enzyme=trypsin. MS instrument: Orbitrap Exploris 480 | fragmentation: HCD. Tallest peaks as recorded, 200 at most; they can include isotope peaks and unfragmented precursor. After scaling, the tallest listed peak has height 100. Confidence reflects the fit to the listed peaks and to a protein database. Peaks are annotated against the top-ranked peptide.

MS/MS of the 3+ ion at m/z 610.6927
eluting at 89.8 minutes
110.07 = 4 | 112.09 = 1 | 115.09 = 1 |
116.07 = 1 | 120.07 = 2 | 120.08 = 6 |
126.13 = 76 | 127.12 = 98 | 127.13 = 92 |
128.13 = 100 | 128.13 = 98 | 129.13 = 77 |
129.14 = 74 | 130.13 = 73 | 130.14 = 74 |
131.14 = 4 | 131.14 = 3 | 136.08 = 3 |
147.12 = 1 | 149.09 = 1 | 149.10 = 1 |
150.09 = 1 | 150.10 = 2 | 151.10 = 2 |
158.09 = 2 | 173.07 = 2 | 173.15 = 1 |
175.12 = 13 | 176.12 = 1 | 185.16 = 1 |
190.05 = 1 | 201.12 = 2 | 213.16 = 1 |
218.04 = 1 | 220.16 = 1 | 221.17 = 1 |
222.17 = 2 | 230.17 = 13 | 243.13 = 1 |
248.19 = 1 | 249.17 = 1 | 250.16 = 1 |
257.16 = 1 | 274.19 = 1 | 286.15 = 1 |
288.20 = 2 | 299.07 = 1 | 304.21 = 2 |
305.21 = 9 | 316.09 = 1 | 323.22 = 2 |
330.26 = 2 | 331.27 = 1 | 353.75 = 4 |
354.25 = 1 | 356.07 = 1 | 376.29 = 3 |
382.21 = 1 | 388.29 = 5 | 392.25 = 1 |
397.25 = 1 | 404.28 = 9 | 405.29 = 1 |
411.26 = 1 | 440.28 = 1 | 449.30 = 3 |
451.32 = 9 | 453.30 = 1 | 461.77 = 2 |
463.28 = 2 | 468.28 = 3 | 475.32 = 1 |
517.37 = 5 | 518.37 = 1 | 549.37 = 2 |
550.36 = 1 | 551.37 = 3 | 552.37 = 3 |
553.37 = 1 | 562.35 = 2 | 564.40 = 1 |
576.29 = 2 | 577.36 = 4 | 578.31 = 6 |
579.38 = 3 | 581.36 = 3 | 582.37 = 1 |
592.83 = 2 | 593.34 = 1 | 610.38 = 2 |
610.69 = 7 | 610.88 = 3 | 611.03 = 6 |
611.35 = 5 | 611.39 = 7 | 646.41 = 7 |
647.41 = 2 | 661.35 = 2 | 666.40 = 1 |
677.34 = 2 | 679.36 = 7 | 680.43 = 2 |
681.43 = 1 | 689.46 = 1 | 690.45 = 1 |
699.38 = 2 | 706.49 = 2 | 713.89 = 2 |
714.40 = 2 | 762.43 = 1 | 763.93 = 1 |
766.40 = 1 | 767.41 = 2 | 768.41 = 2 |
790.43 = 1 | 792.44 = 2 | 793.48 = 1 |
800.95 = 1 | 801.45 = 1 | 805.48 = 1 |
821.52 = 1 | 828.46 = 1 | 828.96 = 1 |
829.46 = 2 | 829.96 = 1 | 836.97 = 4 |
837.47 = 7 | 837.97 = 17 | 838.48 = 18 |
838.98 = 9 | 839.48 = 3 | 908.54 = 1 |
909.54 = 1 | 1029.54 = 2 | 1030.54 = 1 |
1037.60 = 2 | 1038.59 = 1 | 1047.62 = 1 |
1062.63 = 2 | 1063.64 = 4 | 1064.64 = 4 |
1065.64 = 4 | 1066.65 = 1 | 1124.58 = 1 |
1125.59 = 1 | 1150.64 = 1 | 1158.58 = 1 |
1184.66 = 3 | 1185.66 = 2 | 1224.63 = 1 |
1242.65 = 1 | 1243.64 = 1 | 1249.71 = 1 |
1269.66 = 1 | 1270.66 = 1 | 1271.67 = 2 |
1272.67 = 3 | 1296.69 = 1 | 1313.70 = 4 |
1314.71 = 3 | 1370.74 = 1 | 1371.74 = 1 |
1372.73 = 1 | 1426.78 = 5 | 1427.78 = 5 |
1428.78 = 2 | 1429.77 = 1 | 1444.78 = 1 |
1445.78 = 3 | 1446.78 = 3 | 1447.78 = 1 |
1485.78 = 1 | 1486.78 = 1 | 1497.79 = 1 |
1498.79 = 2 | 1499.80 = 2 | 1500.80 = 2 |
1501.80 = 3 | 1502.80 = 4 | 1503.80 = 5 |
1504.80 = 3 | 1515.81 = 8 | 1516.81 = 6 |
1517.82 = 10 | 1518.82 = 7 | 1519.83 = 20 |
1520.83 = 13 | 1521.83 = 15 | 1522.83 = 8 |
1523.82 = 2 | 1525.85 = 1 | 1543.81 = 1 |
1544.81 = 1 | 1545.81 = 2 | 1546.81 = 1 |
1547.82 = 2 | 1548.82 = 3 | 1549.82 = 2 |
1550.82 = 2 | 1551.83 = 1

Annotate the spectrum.
175.12 y1 +R, 274.19 y2 +V, 706.49 y3 +K(tmtpro), 353.75 y3²⁺, 821.52 y4 +D, 411.26 y4²⁺, 1037.60 y6 +SE, 1184.66 y7 +F, 592.83 y7²⁺, 1313.70 y8 +E, 1426.78 y9 +I, 713.89 y9²⁺, 404.28 b1 +(tmtpro)-V, 517.37 b2 +I, 646.41 b3 +E, 793.48 b4 +F, 1124.58 b7 +SED, 158.09 y1-NH3, 257.16 y2-NH3, 689.46 y3-NH3, 376.29 a1, 610.69 precursor³⁺, 112.09 imm(R-NH3), 120.08 imm(F), 305.21 tag ion, 126.13 reporter, 127.12 reporter, 127.13 reporter, 128.13 reporter, 128.13 reporter, 129.13 reporter, 129.14 reporter, 130.13 reporter, 130.14 reporter, 131.14 reporter, 131.14 reporter, 176.12 y1+i, 354.25 y3²⁺+i, 405.29 b1+i, 518.37 b2+i, 593.34 y7²⁺+i, 611.03 precursor³⁺+i, 647.41 b3+i, 714.40 y9²⁺+i, 1125.59 b7+i, 1185.66 y7+i, 1314.71 y8+i, 1427.78 y9+i, 1428.78 y9+2i, 1429.77 y9+3i

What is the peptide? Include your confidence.
(tmtpro)-VIEFSEDK(tmtpro)VR
Confidence: 0.99
Could also be: none close

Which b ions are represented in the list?
b1, b2, b3, b4 and b7.